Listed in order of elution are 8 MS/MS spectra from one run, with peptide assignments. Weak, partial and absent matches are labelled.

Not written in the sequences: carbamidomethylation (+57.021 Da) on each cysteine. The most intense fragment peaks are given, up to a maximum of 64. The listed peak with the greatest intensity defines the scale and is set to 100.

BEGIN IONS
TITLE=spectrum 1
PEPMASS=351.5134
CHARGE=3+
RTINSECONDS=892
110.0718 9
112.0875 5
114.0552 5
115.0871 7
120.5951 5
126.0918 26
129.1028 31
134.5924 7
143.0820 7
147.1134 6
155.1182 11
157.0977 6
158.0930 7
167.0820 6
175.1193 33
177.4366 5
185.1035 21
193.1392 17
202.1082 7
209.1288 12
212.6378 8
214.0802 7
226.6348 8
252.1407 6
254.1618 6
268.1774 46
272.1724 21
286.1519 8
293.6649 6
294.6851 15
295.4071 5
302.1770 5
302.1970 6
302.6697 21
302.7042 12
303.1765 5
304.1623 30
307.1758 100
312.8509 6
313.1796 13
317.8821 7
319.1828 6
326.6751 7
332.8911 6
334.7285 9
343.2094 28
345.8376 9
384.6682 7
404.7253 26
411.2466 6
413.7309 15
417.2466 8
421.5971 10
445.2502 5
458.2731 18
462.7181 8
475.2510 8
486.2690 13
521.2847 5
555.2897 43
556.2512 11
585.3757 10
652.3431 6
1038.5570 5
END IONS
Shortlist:
1. KRPSS(+79.97)LER | highly likely, 90%
2. KRPS(+79.97)SLER | less likely, 10%
The doubt is over which residue is modified.
Theoretical neutral mass: 1051.5176 Da
Share of listed intensity explained: 26%
Observed mass: 1051.518 Da
Annotated peaks (first sequence):
m/z 268.1774: b2-NH3
m/z 175.1193: y1
m/z 304.1623: y2
m/z 413.7309: y7-H3PO4^2+
m/z 486.2690: y4-H3PO4
m/z 209.1288: y3^2+
m/z 345.8376: precursor-NH3^3+
m/z 286.1519: y2-H2O
m/z 417.2466: y3
m/z 462.7181: y7^2+
m/z 226.6348: b4-NH3^2+
m/z 384.6682: y6^2+
m/z 134.5924: b2-NH3^2+
m/z 158.0930: y1-NH3
m/z 112.0875: immonium R-NH3

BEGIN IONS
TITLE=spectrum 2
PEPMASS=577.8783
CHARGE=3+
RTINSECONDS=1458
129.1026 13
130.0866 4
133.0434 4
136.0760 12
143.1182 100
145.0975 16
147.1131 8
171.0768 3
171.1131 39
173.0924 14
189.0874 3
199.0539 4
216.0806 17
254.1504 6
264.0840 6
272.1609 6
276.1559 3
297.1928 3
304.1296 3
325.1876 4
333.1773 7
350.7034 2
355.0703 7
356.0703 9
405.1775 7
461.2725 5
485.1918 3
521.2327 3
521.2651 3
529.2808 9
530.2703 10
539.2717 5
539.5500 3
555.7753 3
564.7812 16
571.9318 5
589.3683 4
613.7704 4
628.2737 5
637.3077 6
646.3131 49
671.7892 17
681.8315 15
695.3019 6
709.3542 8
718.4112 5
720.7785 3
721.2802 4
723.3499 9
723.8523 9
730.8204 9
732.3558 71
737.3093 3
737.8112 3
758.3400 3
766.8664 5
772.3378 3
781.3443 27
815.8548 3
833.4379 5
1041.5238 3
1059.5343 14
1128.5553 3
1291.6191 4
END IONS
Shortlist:
1. CMSCSSYRES(+79.97)QEK | about even, 50%
2. CMSCS(+79.97)SYRESQEK | less likely, 25%
3. CMSCSS(+79.97)YRESQEK | less likely, 15%
The doubt is over which residue is modified.
Observed mass: 1730.613 Da
Annotated peaks (first sequence):
m/z 671.7892: y11-H3PO4^2+
m/z 129.1026: y1-H2O
m/z 136.0760: immonium Y
m/z 147.1131: y1
m/z 264.0840: a2
m/z 628.2737: y10-H3PO4^2+
m/z 130.0866: y1-NH3
m/z 133.0434: a1
m/z 721.2802: y11^2+ M+1
m/z 720.7785: y11^2+
m/z 737.8112: y12-H3PO4^2+ M+1
m/z 737.3093: y12-H3PO4^2+
m/z 276.1559: y2

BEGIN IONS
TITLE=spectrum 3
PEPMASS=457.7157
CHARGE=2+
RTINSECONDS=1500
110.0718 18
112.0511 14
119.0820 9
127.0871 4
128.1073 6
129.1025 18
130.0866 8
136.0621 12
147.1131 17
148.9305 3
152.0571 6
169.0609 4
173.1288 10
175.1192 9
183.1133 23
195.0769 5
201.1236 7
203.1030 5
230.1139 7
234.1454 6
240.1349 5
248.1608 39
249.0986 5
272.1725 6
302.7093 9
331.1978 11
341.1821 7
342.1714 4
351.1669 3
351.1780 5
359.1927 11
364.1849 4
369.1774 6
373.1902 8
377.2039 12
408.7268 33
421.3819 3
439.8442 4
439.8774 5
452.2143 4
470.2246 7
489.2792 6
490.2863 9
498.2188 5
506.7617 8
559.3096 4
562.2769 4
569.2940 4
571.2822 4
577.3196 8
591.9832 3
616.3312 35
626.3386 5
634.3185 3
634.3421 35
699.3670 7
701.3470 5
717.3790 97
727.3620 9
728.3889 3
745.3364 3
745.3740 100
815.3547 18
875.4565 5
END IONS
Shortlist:
1. VT(+79.97)GSLETK | almost certain, 98%
Theoretical neutral mass: 913.4158 Da
Share of listed intensity explained: 51%
Observed mass: 913.417 Da
Annotated peaks:
m/z 717.3790: y7-H3PO4
m/z 248.1608: y2
m/z 634.3421: y6
m/z 616.3312: y6-H2O
m/z 408.7268: precursor-H3PO4^2+
m/z 183.1133: b2-H3PO4
m/z 815.3547: y7
m/z 129.1025: y1-H2O
m/z 147.1131: y1
m/z 377.2039: y3
m/z 359.1927: y3-H2O
m/z 173.1288: internal SL-CO
m/z 490.2863: y4
m/z 577.3196: y5
m/z 130.0866: y1-NH3
m/z 201.1236: internal SL
m/z 240.1349: b3-H3PO4
m/z 569.2940: b6-H3PO4
m/z 559.3096: y5-H2O

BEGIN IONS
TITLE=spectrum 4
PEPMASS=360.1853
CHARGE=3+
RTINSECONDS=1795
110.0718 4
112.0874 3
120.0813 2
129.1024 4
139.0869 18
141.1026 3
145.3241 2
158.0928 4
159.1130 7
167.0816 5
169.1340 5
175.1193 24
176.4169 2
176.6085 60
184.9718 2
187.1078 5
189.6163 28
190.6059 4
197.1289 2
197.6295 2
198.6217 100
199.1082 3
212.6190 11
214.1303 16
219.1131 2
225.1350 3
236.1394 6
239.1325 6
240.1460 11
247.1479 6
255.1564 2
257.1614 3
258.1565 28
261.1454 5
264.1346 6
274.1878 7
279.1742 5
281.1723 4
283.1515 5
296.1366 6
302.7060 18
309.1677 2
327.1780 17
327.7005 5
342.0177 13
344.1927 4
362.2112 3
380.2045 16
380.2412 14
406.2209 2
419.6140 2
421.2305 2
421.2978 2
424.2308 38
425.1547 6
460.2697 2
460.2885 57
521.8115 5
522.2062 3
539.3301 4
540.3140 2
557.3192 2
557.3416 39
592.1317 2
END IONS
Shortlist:
1. RTS(+79.97)PPVSVR | almost certain, 98%
Theoretical neutral mass: 1077.5332 Da
Share of listed intensity explained: 44%
Observed mass: 1077.534 Da
Annotated peaks:
m/z 460.2885: y4
m/z 557.3416: y5
m/z 424.2308: b4-H3PO4
m/z 258.1565: b2
m/z 175.1193: y1
m/z 327.1780: b3-H3PO4
m/z 240.1460: b2-H2O
m/z 212.6190: b4-H3PO4^2+
m/z 159.1130: internal VS-CO
m/z 274.1878: y2
m/z 425.1547: b3
m/z 187.1078: internal VS
m/z 279.1742: y5^2+
m/z 261.1454: b5-H3PO4^2+
m/z 169.1340: internal PV-CO
m/z 327.7005: y6^2+
m/z 158.0928: y1-NH3
m/z 539.3301: y5-H2O
m/z 344.1927: y3-NH3
m/z 522.2062: b4
m/z 362.2112: y7-H3PO4^2+
m/z 112.0874: immonium R-NH3
m/z 257.1614: y2-NH3
m/z 540.3140: y5-NH3
m/z 197.1289: internal PV

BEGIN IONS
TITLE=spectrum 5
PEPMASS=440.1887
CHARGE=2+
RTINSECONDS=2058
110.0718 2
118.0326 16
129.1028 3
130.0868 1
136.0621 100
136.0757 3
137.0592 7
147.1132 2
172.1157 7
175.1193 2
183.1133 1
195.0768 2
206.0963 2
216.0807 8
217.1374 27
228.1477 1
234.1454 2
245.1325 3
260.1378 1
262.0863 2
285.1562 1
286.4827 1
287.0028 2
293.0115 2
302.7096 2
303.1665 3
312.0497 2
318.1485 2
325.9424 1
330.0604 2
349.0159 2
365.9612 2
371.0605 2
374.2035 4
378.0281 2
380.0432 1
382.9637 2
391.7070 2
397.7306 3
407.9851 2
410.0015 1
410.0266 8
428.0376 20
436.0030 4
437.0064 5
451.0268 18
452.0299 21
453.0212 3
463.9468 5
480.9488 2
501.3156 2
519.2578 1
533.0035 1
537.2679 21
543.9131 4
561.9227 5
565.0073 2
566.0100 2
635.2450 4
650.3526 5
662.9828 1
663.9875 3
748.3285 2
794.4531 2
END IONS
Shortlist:
1. MIYAS(+79.97)SK | highly likely, 90%
2. MIYASS(+79.97)K | less likely, 5%
The doubt is over which residue is modified.
Theoretical neutral mass: 878.3609 Da
Share of listed intensity explained: 22%
Observed mass: 878.363 Da
Annotated peaks (first sequence):
m/z 217.1374: a2
m/z 537.2679: y5-H3PO4
m/z 650.3526: y6-H3PO4
m/z 635.2450: y5
m/z 374.2035: y4-H3PO4
m/z 303.1665: y3-H3PO4
m/z 129.1028: y1-H2O
m/z 136.0757: immonium Y
m/z 245.1325: b2
m/z 147.1132: y1
m/z 234.1454: y2
m/z 748.3285: y6
m/z 130.0868: y1-NH3

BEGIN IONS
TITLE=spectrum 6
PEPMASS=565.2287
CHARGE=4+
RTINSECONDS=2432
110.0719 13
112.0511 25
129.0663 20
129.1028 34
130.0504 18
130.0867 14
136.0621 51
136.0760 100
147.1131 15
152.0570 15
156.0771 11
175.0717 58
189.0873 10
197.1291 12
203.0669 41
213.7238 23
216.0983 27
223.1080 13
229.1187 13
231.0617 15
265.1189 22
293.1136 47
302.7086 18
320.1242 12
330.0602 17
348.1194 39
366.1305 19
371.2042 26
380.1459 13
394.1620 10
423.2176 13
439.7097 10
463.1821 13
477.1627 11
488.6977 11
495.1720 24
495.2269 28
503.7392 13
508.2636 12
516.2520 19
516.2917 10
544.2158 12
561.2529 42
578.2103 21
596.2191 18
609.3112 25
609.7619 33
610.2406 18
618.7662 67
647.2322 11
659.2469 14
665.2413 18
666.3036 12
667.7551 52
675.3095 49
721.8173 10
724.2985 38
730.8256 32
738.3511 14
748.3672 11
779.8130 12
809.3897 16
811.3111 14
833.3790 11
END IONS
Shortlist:
1. DSYETSQLDDQS(+79.97)AETHSHK | almost certain, 99%
Theoretical neutral mass: 2256.8808 Da
Share of listed intensity explained: 71%
Observed mass: 2256.886 Da
Annotated peaks:
m/z 136.0760: immonium Y
m/z 618.7662: y11-H3PO4^2+
m/z 175.0717: a2
m/z 667.7551: y11^2+
m/z 675.3095: y12-H3PO4^2+
m/z 293.1136: internal YE
m/z 561.2529: y10-H3PO4^2+
m/z 203.0669: b2
m/z 348.1194: b3-H2O
m/z 724.2985: y12^2+
m/z 129.1028: y1-H2O
m/z 216.0983: internal SQ
m/z 371.2042: y3
m/z 609.3112: y5
m/z 495.1720: b4
m/z 265.1189: internal YE-CO
m/z 578.2103: b5-H2O
m/z 366.1305: b3
m/z 610.2406: y10^2+
m/z 665.2413: b6-H2O
m/z 596.2191: b5
m/z 809.3897: y7
m/z 147.1131: y1
m/z 231.0617: internal DD
m/z 659.2469: y11-NH3^2+
m/z 130.0867: y1-NH3
m/z 738.3511: y6
m/z 811.3111: b7
m/z 380.1459: internal SYE
m/z 229.1187: internal LD
m/z 503.7392: y9-H3PO4^2+
m/z 110.0719: immonium H
m/z 544.2158: y9-NH3^2+
m/z 779.8130: y13-NH3^2+
m/z 508.2636: y4
m/z 488.6977: y8^2+
m/z 477.1627: b4-H2O
m/z 833.3790: y15-H3PO4^2+
m/z 189.0873: internal TS
m/z 394.1620: internal YET
m/z 439.7097: y8-H3PO4^2+

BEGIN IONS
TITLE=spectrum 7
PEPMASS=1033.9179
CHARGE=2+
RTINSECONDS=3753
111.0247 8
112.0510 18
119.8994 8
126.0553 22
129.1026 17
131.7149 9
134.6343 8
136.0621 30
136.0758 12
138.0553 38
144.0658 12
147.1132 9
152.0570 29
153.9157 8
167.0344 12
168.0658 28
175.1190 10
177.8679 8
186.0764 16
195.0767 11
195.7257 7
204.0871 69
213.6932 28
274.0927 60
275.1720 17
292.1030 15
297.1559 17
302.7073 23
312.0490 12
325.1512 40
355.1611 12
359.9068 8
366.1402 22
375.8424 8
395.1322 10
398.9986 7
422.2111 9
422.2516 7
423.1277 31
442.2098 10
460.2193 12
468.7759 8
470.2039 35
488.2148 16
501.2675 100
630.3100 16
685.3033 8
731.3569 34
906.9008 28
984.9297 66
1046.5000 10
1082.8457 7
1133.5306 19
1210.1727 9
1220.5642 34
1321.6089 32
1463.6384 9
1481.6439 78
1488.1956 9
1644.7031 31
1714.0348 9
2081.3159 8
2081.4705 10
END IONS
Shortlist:
1. SS(+79.97)PAYCTSSSDITEPEQK | more likely than not, 80%
2. S(+79.97)SPAYCTSSSDITEPEQK | less likely, 20%
The doubt is over which residue is modified.
Observed mass: 2065.821 Da
Annotated peaks (first sequence):
m/z 501.2675: y4
m/z 1481.6439: y13
m/z 984.9297: precursor-H3PO4^2+
m/z 325.1512: b4-H3PO4
m/z 731.3569: y6
m/z 1220.5642: y11
m/z 1321.6089: y12
m/z 1644.7031: y14
m/z 423.1277: b4
m/z 906.9008: y16^2+
m/z 1133.5306: y10
m/z 129.1026: y1-H2O
m/z 275.1720: y2
m/z 630.3100: y5
m/z 488.2148: b5-H3PO4
m/z 355.1611: internal PEQ
m/z 136.0758: immonium Y
m/z 395.1322: a4
m/z 1046.5000: y9
m/z 147.1132: y1
m/z 1463.6384: y13-H2O

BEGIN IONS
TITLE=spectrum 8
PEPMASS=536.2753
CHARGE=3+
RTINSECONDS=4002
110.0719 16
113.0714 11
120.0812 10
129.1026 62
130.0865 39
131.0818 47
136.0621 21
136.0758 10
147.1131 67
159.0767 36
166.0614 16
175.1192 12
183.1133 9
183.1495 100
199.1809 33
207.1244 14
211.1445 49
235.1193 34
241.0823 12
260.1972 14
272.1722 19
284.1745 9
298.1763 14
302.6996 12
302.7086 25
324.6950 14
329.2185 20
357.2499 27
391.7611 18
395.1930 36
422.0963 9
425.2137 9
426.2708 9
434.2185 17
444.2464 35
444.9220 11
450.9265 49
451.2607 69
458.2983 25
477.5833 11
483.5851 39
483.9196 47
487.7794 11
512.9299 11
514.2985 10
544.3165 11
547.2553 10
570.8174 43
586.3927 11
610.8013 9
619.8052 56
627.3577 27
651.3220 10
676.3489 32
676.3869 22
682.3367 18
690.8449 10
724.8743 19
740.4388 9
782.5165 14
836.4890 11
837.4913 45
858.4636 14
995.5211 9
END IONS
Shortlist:
1. ASPLSSDS(+79.97)PVKTPIK | more likely than not, 80%
2. ASPLS(+79.97)SDSPVKTPIK | less likely, 10%
3. ASPLSS(+79.97)DSPVKTPIK | less likely, 10%
The doubt is over which residue is modified.
Observed mass: 1605.804 Da
Annotated peaks (first sequence):
m/z 147.1131: y1
m/z 129.1026: y1-H2O
m/z 619.8052: y11^2+
m/z 131.0818: a2
m/z 483.9196: y13^3+ M+1
m/z 570.8174: y11-H3PO4^2+
m/z 483.5851: y13^3+
m/z 130.0865: y1-NH3
m/z 159.0767: b2
m/z 676.3489: y12^2+
m/z 357.2499: y3
m/z 627.3577: y12-H3PO4^2+
m/z 458.2983: y4
m/z 329.2185: internal VKT
m/z 724.8743: y13^2+
m/z 391.7611: y7^2+
m/z 260.1972: y2
m/z 782.5165: y7
m/z 298.1763: internal SPL
m/z 586.3927: y5
m/z 610.8013: y11-H2O^2+
m/z 426.2708: y8-H3PO4^2+

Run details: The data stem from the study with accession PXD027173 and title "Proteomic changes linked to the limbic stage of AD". Organism: Homo sapiens. The sample: material: brain tissue, hippocampal formation; clinical group: Alzheimer's disease (Braak stage III-IV); extract: Fe(III)-IMAC phosphopeptide enrichment. enzyme=trypsin. These are HCD spectra acquired on Q Exactive HF.